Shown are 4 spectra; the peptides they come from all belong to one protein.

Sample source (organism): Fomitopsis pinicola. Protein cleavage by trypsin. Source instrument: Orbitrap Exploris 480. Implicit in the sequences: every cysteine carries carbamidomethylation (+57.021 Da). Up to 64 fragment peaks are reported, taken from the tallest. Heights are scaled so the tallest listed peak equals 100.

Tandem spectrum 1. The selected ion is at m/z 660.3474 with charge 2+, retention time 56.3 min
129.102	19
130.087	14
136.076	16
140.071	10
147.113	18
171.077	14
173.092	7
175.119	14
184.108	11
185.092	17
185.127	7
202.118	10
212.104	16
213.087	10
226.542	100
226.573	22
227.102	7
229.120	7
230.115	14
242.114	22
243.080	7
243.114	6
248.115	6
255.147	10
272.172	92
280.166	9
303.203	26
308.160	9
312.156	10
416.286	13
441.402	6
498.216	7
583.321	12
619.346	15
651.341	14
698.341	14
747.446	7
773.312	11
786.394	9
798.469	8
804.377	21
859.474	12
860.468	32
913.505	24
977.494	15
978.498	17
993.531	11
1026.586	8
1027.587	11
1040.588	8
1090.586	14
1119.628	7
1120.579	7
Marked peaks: y1 at 147.113, y3 at 303.203, y4 at 416.286, y7 at 747.446, y9 at 977.494, y10 at 1090.586, b2 at 230.115, y1-H2O at 129.102, y1-NH3 at 130.087, y8-CH4SO at 798.469, y9-CH4SO at 913.505, y10-CH4SO at 1026.586, b2-H2O at 212.104, b2-NH3 at 213.087, b7-H2O at 773.312, a2 at 202.118, precursor-H2O^2 at 651.341, y9 isotope at 978.498
Possible identities: {"QTIDDAM(+15.99)LLGVK": "almost certain"}

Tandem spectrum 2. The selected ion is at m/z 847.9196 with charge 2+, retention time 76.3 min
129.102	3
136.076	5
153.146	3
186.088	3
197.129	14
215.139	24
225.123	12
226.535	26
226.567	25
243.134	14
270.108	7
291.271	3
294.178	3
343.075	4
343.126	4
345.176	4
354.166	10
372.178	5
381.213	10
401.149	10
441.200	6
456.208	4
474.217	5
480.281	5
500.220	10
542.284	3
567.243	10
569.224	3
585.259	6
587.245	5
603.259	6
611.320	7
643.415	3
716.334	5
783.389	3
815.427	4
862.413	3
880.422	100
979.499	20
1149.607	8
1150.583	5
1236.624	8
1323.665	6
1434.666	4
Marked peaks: y2 at 294.178, y3 at 381.213, y4 at 480.281, y5 at 611.320, y8 at 880.422, y9 at 979.499, y11 at 1149.607, y12 at 1236.624, y13 at 1323.665, y15^2 at 783.389, b2 at 243.134, b3 at 372.178, b6 at 603.259, b7 at 716.334, b8 at 815.427, y1-H2O at 129.102, y8-H2O at 862.413, y14-H2O at 1434.666, b2-H2O at 225.123, b3-H2O at 354.166, b4-H2O at 441.200, b6-H2O at 585.259, a2 at 215.139, internal VP at 197.129, internal PGD at 270.108, internal SSGL at 345.176, internal PGDM at 401.149, internal PGDMV at 500.220, internal PGDMVS at 587.245
Possible identities: {"EIESSGLVPGDMVSFK": "almost certain"}

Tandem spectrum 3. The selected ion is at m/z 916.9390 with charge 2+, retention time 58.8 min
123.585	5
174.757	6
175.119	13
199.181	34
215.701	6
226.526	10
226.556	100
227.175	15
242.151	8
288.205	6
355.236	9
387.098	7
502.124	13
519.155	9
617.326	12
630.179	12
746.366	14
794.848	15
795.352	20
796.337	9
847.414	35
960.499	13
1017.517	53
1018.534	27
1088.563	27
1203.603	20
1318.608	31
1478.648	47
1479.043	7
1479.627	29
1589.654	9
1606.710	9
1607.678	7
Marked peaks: y1 at 175.119, y2 at 288.205, y5 at 617.326, y6 at 746.366, y7 at 847.414, y8 at 960.499, y9 at 1017.517, y10 at 1088.563, y11 at 1203.603, y12 at 1318.608, y13 at 1478.648, y14 at 1606.710, b2 at 227.175, b3 at 355.236, y14-NH3 at 1589.654, y14-H2O^2 at 794.848, y14-NH3^2 at 795.352, a2 at 199.181, internal LQ at 242.151, internal QCDD at 519.155
Possible identities: {"LLQCDDAGLTEEEALR": "almost certain"}

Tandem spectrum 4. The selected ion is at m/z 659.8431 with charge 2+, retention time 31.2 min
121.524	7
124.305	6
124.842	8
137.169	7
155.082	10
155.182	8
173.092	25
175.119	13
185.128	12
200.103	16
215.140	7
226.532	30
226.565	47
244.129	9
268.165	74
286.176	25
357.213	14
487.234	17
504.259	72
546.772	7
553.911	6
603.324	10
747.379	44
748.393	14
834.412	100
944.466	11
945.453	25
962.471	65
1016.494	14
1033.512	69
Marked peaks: y1 at 175.119, y4 at 504.259, y5 at 603.324, y7 at 747.379, y8 at 834.412, y9 at 962.471, y10 at 1033.512, b2 at 173.092, b3 at 286.176, b4 at 357.213, y4-NH3 at 487.234, y9-H2O at 944.466, y9-NH3 at 945.453, y10-NH3 at 1016.494, b2-H2O at 155.082, b3-H2O at 268.165, internal IA at 185.128, internal AQ at 200.103, internal TI at 215.140, internal SGV at 244.129
Possible identities: {"ATIAQSSGVPMTR": "almost certain"}

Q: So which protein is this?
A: Plasma membrane ATPase (FOMPIDRAFT_1025507, S8FCA1, Fomitopsis schrenkii).

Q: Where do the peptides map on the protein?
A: LLQCDDAGLTEEEALR (81-96), EIESSGLVPGDMVSFK (198-213), QTIDDAMLLGVK (554-565), ATIAQSSGVPMTR (925-937).

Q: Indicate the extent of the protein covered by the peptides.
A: Coverage 6% (57/1001 residues).